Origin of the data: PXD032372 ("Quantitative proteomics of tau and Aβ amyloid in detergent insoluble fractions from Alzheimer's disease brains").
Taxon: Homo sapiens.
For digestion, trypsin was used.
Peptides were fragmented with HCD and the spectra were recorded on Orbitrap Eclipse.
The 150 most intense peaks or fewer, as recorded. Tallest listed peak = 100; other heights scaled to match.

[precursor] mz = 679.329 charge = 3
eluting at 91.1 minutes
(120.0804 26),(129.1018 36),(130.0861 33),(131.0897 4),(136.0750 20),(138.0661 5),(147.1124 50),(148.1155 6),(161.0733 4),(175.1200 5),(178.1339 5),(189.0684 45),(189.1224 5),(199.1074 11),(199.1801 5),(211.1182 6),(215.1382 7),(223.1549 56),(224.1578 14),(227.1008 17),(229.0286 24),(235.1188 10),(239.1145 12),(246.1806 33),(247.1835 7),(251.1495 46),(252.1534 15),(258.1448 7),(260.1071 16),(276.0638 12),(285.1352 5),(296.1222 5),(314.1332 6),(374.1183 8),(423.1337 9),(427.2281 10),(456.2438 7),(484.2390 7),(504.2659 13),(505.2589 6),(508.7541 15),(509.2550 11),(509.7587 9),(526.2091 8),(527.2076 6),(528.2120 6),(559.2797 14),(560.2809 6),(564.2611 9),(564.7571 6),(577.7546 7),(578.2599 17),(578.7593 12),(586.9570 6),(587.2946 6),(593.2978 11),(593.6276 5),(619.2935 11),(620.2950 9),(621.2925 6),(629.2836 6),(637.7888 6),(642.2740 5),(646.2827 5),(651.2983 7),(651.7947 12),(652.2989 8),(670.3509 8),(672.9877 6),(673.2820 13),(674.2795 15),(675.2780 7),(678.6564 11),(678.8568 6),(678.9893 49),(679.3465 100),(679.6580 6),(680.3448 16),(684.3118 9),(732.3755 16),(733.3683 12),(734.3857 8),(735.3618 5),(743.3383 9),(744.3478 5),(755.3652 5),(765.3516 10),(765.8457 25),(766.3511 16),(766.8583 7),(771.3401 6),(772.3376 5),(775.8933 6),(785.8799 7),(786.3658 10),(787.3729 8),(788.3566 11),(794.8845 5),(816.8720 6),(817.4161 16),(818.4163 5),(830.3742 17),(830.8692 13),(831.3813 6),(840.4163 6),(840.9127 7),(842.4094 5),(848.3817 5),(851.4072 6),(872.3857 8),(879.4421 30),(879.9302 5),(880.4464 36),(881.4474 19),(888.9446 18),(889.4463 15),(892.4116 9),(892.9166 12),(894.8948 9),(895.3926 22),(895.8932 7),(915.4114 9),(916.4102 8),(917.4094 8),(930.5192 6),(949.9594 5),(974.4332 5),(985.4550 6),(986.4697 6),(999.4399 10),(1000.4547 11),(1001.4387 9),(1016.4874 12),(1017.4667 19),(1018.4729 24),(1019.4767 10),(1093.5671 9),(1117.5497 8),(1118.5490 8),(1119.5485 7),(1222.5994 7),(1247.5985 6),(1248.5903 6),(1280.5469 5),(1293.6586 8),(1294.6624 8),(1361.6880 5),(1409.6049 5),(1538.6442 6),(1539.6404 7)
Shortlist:
1) MGAPESGLAEYLFDKHTLG 0.99
Mods: none; Bond coverage: 13 of 18; Taxon: Homo sapiens; Peptide ends: one end was not made by the enzyme
Marked peaks: 120.0804 Imm-F, 136.0750 Imm-Y, 161.0733 a2+, 189.0684 b2+, 189.1224 y2+, 258.1448 internal-SGL, 260.1071 b3+, 296.1222 internal-PES-H2O, 314.1332 internal-PES, 427.2281 y4+, 484.2390 internal-PESGL, 670.3509 y6+, 732.3755 y13++, 743.3383 b8+, 744.3478 b8+ isotope, 775.8933 y14++, 817.4161 y7+, 818.4163 y7+ isotope, 840.4163 y15++, 840.9127 y15++ isotope, 879.9302 y16-H2O++, 888.9446 y16++, 889.4463 y16++ isotope, 930.5192 y8+, 1093.5671 y9+, 1222.5994 y10+, 1293.6586 y11+, 1294.6624 y11+ isotope